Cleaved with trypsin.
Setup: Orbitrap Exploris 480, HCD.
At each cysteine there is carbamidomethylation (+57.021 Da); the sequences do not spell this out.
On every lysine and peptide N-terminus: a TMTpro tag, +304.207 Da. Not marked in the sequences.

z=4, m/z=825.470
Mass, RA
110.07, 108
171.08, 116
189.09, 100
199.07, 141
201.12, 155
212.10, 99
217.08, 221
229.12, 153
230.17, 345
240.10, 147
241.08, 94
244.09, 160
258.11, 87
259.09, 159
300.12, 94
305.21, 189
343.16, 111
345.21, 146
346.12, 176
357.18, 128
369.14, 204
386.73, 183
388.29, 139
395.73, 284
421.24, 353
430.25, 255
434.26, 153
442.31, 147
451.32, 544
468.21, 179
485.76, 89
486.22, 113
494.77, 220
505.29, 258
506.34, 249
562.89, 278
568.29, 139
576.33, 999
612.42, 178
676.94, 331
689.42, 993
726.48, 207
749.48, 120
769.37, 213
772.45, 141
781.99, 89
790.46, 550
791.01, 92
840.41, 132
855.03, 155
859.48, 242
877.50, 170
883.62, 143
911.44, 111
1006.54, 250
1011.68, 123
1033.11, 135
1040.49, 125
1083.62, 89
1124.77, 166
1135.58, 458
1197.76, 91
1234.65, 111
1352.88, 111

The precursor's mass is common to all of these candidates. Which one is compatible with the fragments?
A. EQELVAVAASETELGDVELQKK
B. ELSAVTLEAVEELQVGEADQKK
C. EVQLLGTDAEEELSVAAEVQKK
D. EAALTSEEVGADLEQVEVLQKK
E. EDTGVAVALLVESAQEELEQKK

It's D: EAALTSEEVGADLEQVEVLQKK. The b and y ions that match come to 10 for A, 7 for B, 6 for C, 22 for D and 6 for E.

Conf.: near certain, 99%
Annotation: internal TS-H2O 171.08, internal TS 189.09, internal SE-H2O 199.07, internal EV-CO 201.12, internal SE 217.08, internal EV 229.12, internal EQ-H2O 240.10, internal EE-H2O 241.08, internal GAD 244.09, internal EQ 258.11, internal EE 259.09, tag ion 305.21, internal VGAD 343.16, internal SEE 346.12, internal EQV 357.18, b1 434.26, y2(2+) 442.31, y1 451.32, internal DLEQ 486.22, b2 505.29, y3(2+) 506.34, y4(2+) 562.89, b3 576.33, y5(2+) 612.42, y6(2+) 676.94, b4 689.42, y7(2+) 726.48, b5-H2O 772.45, y8-NH3(2+) 781.99, b5 790.46, y9(2+) 855.03, b6-H2O 859.48, b6 877.50, y2 883.62, b7 1006.54, y3 1011.68, y13(2+) 1033.11, y4 1124.77, b8 1135.58, b9 1234.65, y6 1352.88
Likely interfering peptide: FSDDAAEPNNDAEALVNGFEHGGLAK, 4+, precursor 824.91. Ions: y5 749.48, b4 769.37, b5 840.41, b6 911.44, b7 1040.49